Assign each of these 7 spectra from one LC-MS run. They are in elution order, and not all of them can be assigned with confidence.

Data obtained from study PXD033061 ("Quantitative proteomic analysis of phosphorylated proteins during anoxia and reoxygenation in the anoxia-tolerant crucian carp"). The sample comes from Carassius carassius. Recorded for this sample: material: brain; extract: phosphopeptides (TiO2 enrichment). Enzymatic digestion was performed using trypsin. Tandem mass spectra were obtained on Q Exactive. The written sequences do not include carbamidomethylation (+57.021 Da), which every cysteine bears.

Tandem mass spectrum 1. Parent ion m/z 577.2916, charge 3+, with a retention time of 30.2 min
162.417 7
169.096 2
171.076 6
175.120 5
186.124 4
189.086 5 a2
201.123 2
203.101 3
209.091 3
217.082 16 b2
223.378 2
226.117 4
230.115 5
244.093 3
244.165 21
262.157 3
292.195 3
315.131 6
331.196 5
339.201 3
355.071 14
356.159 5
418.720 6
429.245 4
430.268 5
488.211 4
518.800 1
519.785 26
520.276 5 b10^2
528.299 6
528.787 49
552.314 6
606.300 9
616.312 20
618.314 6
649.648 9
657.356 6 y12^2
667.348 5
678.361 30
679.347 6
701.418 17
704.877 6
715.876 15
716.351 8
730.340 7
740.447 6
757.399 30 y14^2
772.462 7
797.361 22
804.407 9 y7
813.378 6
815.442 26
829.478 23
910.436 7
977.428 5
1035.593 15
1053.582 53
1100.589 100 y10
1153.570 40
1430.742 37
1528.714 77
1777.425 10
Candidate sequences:
  TDAENVPAKLETANEK (low)

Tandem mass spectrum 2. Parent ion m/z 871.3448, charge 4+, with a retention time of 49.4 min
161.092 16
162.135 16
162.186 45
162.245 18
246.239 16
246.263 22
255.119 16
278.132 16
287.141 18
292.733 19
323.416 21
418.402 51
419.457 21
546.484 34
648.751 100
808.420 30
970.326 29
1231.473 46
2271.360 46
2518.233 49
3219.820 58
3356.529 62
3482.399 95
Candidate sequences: no reliable match

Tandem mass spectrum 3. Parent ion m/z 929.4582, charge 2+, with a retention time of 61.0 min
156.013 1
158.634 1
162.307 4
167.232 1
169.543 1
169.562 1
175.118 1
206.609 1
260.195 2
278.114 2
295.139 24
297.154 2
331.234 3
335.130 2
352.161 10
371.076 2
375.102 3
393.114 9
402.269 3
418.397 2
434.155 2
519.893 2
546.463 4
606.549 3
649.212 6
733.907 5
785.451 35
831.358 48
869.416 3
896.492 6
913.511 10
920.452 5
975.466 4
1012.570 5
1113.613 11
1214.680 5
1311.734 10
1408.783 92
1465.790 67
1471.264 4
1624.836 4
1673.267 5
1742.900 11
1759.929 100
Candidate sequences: unknown

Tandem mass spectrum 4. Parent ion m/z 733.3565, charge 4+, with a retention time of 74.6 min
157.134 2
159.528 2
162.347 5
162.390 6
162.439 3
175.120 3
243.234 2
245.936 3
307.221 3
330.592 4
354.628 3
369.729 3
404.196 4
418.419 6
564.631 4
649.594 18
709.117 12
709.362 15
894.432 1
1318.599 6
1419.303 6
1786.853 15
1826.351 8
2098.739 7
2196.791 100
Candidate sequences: no confident match

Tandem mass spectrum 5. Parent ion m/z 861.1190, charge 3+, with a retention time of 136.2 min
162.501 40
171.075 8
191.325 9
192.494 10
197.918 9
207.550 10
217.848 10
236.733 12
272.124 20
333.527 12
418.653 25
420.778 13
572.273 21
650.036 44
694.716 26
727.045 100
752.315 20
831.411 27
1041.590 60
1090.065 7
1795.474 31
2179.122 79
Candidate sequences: unassigned

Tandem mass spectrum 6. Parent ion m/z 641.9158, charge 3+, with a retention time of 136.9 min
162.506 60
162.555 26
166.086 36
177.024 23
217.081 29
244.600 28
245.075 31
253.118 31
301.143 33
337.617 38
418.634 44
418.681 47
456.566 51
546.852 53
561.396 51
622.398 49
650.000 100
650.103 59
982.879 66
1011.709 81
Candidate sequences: no confident match

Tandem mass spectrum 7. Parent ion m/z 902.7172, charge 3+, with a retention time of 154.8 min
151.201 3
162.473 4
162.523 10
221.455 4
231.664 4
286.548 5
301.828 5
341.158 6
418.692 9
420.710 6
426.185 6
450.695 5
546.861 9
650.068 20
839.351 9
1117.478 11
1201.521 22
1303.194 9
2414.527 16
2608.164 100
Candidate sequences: none found